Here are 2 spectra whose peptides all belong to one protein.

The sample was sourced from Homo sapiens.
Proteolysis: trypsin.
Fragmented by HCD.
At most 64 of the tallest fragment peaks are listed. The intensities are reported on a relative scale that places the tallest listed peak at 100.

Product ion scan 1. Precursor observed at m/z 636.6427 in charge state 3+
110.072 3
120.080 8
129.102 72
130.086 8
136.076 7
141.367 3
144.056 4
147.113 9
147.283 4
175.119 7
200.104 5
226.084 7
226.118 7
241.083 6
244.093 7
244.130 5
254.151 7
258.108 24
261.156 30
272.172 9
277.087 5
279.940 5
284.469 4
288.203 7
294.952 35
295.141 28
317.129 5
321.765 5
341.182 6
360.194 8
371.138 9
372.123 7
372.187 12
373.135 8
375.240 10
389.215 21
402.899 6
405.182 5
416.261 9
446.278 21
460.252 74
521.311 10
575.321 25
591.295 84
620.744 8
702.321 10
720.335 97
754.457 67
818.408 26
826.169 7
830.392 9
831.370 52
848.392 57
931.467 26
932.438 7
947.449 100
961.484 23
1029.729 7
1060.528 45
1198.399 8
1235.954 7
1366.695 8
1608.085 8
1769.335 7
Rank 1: KVFAQ[+0.9840]NEEIQEMAQNK
Conf.: 95%
Marked peaks: 120.080 = imm F, 129.102 = y(1)-H2O, 130.086 = y(1)-NH3, 147.113 = y(1), 200.104 = int. AQ, 244.093 = int. Q[+0.9840]N, 244.130 = y(2)-NH3, 258.108 = int. QE, 261.156 = y(2), 372.187 = y(3)-NH3, 373.135 = int. Q[+0.9840]NE, 375.240 = b(3), 389.215 = y(3), 446.278 = b(4), 460.252 = y(4), 575.321 = b(5), 591.295 = y(5), 702.321 = y(6)-H2O, 720.335 = y(6), 818.408 = b(7), 830.392 = y(7)-H2O, 831.370 = y(7)-NH3, 848.392 = y(7), 947.449 = b(8), 961.484 = y(8), 1060.528 = b(9)

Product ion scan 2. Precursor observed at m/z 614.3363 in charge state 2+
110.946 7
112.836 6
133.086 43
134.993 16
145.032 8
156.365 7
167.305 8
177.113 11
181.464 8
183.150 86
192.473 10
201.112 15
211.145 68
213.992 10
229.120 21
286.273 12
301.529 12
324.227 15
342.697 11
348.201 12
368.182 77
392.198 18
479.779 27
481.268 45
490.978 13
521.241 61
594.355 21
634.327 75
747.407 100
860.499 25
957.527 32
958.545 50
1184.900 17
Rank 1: [+42.0106]-DLPLLIENMK
Conf.: 99%
Marked peaks: 183.150 = int. LP-CO, 211.145 = int. LP, 324.227 = int. LPL, 368.182 = b(3), 392.198 = y(3), 481.268 = b(4), 521.241 = y(4), 594.355 = b(5), 634.327 = y(5), 747.407 = y(6), 860.499 = y(7)

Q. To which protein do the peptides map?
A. Anterior gradient protein 3 (AGR3, Q8TD06).

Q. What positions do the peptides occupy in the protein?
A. KVFAQNEEIQEMAQNK (79-94), DLPLLIENMK (147-156).

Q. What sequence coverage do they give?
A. 26 of 166 residues (16%).